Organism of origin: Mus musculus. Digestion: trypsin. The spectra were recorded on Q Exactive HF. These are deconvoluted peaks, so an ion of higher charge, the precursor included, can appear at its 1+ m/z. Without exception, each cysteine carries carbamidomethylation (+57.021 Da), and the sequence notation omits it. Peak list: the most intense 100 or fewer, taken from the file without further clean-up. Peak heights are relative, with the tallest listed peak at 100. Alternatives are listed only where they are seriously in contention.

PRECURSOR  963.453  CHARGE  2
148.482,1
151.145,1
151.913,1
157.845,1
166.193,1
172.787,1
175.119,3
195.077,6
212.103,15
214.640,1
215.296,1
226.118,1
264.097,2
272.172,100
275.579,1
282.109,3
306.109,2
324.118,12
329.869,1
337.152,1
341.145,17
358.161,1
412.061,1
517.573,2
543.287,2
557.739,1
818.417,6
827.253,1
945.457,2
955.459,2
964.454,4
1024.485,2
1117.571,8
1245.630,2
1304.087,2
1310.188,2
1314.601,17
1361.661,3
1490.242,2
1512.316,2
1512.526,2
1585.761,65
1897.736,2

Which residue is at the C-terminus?
It is arginine (R).

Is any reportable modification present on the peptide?
No reportable modification.

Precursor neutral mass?
The value is 1924.891 Da, the product of (m/z − 1.00728) and 2.

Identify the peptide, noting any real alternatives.
NPEPQDQGELFQGVDPR, probability 99%

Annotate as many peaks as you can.
175.119 is y1, 195.077 is b2-NH3, 212.103 is b2, 226.118 is int(PQ), 272.172 is y2, 324.118 is b3-NH3, 341.145 is b3, 543.287 is y5, 818.417 is y7, 1117.571 is y10, 1245.630 is y11, 1585.761 is y14

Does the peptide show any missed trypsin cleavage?
Zero missed sites.

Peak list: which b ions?
b2 and b3.

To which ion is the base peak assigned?
m/z 272.172 = y2; the last 2 residues (PR), charge 1+.